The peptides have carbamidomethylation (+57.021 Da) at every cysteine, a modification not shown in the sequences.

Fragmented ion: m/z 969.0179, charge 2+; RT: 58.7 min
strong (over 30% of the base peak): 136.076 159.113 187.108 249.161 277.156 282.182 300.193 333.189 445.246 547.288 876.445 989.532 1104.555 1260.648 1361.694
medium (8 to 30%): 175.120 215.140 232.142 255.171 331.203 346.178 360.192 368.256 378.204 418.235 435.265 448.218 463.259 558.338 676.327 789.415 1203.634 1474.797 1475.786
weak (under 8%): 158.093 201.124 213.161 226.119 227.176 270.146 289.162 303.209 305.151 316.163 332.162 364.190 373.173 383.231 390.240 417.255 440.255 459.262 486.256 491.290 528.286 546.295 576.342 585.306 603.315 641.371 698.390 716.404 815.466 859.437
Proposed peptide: SVLYLTGVDISLEVDTGR
ID confidence: very high
Mods: none
Elemental formula: C85H141N21O30
Calculated mass: 1936.0153 Da
Source protein: Protein-arginine deiminase type-1 (PADI1, Q9ULC6)
Location: 108-125
Taxon: Homo sapiens
Neutral mass: 1936.021 Da
Residues the ladder does not order: S1-V2
Marked peaks: immonium Y at 136.076, y1-17 at 158.093, a2 at 159.113, y1 at 175.120, b2 at 187.108, int. IS at 201.124, int. VL at 213.161, int. LT at 215.140, y2 at 232.142, int. LY-28 at 249.161, int. LY at 277.156, b3-18 at 282.182, b3 at 300.193, y3-17 at 316.163, y3 at 333.189, int. YLT-18 at 360.192, int. TGVD at 373.173, int. YLT at 378.204, int. LYL at 390.240, a4 at 435.265, b4-18 at 445.246, y4 at 448.218, b4 at 463.259, int. LYLT at 491.290, y5 at 547.288, b5 at 576.342, y6 at 676.327, b7-18 at 716.404, y7 at 789.415, b8-18 at 815.466, y8 at 876.445, y9 at 989.532, y10 at 1104.555, y11 at 1203.634, y12 at 1260.648, y13 at 1361.694

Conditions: organism=Homo sapiens. Proteolytic enzyme: trypsin. Note that fragmentation was by HCD.